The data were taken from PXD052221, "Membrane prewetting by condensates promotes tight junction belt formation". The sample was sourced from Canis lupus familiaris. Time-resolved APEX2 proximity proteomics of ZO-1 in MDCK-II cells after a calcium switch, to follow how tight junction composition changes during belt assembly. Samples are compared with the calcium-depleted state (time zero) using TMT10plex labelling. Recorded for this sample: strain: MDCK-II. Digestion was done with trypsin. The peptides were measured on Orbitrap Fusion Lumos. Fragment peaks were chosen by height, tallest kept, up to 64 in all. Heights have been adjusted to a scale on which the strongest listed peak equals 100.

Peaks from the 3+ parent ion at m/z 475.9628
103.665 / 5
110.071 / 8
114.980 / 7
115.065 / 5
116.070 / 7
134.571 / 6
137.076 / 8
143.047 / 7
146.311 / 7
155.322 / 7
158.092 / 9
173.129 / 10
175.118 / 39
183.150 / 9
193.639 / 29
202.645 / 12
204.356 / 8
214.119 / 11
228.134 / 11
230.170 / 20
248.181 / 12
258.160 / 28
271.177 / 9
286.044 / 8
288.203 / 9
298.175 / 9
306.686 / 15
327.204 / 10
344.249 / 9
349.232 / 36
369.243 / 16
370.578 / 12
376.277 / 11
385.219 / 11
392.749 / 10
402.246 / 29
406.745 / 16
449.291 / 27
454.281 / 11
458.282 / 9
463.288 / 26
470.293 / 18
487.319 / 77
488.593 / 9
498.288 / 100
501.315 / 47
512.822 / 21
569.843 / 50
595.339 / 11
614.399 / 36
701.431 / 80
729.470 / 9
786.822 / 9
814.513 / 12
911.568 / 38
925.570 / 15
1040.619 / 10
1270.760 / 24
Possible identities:
1. [TMT6plex]-REPLSLVNLR	near certain, 99%
Mods: a TMT 6/10/11-plex tag on the N-terminus
Intensity explained: 71%
Backbone bonds with an ion: 9 of 9
Explained peaks: 175.118 y1; 288.203 y2; 402.246 y3; 501.315 y4; 614.399 y5; 701.431 y6; 814.513 y7; 911.568 y8; 1040.619 y9; 193.639 b1^2; 258.160 b2^2; 306.686 b3^2; 406.745 b5^2; 925.570 b6; 463.288 b6^2; 512.822 b7^2; 569.843 b8^2; 158.092 y1-NH3; 271.177 y2-NH3; 385.219 y3-NH3; 498.288 b2-NH3; 595.339 b3-NH3; 298.175 b3-NH3^2; 454.281 b6-H2O^2; 487.319 a2; 214.119 int VN; 228.134 int NL; 327.204 int LVN; 230.170 tag ion